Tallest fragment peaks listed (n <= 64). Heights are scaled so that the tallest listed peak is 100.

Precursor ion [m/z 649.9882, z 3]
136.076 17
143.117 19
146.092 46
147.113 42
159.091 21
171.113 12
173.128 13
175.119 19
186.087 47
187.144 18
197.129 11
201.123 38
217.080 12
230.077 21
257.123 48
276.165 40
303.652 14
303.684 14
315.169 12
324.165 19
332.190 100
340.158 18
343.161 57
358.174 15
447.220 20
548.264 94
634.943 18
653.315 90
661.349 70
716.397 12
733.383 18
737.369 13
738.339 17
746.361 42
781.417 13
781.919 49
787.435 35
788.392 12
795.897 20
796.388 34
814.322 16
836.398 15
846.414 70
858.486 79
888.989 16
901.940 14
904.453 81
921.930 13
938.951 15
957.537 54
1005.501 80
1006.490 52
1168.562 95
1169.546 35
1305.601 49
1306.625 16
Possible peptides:
1) AGQTVSVHYTGWLTDGQK [0.99]
Modified residues: none
Calculated mass: 1946.9486 Da
Explained intensity: 60%
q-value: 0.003
Peptide ends: one end was not made by the enzyme
Ions assigned: 136.076 Imm-Y | 147.113 y1+ | 159.091 Imm-W | 173.128 int(TV-CO) | 186.087 int(GQ) | 201.123 int(TV) | 217.080 int(TD) | 257.123 b3+ | 315.169 y3-NH3+ | 324.165 int(SVH) | 332.190 y3+ | 340.158 b4-H2O+ | 358.174 b4+ | 447.220 y4+ | 548.264 y5+ | 653.315 y11++ | 661.349 y6+ | 737.369 y13-H2O++ | 746.361 y13++ | 795.897 y14++ | 846.414 y15++ | 901.940 y16-NH3++ | 904.453 y8+ | 938.951 y17++ | 1005.501 y9+ | 1168.562 y10+ | 1305.601 y11+

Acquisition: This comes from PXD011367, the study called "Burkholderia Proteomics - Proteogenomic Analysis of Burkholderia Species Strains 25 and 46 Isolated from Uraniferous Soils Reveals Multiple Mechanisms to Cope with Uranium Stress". Sample origin: Burkholderia sp. H5.7(2011). Experimental condition: strain: SRS-46; genome: SAMN08567954; material: cells; treatment: untreated (no uranium); dose: 0 µM uranium; time: 1 day; medium: 4 M medium with 0.04% yeast extract. The proteins were cleaved with trypsin. Instrument used: Q Exactive.